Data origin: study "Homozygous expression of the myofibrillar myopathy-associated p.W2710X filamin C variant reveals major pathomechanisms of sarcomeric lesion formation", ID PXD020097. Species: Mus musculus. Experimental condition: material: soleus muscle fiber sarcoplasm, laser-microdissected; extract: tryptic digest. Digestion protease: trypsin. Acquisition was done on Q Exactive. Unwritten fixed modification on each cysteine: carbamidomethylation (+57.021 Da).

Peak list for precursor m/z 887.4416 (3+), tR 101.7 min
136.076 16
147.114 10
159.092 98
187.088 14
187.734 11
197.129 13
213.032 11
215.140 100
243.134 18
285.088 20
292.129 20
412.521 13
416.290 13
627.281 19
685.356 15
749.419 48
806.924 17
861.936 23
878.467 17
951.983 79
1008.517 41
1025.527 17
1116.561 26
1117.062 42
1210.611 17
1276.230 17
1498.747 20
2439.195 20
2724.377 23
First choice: ELWDTLYQLETDKFEFGEK(fo)LK 90%
Modified residues: formylation on K19 | Calculated monoisotopic mass: 2659.3058 Da | Error: -1.0 ppm | Bond coverage: 11 of 20 | Taxon: Mus musculus | Measured neutral mass: 2659.303 Da
Assigned peaks: 147.114 = y1+ | 416.290 = y3+ | 749.419 = y6+ | 878.467 = y7+ | 1025.527 = y8+ | 685.356 = y11++ | 1498.747 = y12+ | 951.983 = y15++ | 1008.517 = y16++ | 1116.561 = y18++ | 243.134 = b2+ | 861.936 = y14-NH3++ | 627.281 = b5-H2O+ | 215.140 = a2+ | 292.129 = internal YQ | 136.076 = imm Y | 159.092 = imm W | 1117.062 = y18++ isotope